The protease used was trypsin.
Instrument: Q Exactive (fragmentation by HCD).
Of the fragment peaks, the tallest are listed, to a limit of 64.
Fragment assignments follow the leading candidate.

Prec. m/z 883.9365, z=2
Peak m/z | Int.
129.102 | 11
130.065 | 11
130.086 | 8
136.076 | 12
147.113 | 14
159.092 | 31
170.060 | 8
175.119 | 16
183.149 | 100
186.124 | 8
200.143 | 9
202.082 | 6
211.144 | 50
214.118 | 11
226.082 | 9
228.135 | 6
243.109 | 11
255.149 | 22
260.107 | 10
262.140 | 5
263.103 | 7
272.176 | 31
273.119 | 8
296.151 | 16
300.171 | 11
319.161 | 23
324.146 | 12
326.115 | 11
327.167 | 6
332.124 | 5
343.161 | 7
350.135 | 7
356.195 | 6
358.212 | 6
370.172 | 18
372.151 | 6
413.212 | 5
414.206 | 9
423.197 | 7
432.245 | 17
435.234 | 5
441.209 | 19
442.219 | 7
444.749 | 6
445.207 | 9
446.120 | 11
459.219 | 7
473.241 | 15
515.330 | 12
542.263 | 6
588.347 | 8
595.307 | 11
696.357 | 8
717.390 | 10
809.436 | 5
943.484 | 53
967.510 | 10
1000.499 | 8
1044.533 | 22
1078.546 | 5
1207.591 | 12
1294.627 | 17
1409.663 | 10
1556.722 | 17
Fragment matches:
136.08 Y immonium
175.12 y1
183.15 a2
211.14 b2
263.10 internal FD
332.12 internal FDS-H2O
350.14 internal FDS
358.21 b3
473.24 b4
542.26 b5-H2O
588.35 y5
717.39 y6
943.48 y8
1044.53 y9
1207.59 y10
1294.63 y11
1409.66 y12
1556.72 y13
Possible peptides: {"PIFDSYTPEEQTALR": 0.99}
PTMs: none | Chemical formula: C79H119N19O27 | Theoretical neutral mass: 1765.8523 Da | Matched intensity: 43% | Cleavages seen: 9 of 14 | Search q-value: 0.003 | Measured neutral mass: 1765.858 Da | Stretches of unproven order: P1-I2, P8-E9, Q11-L14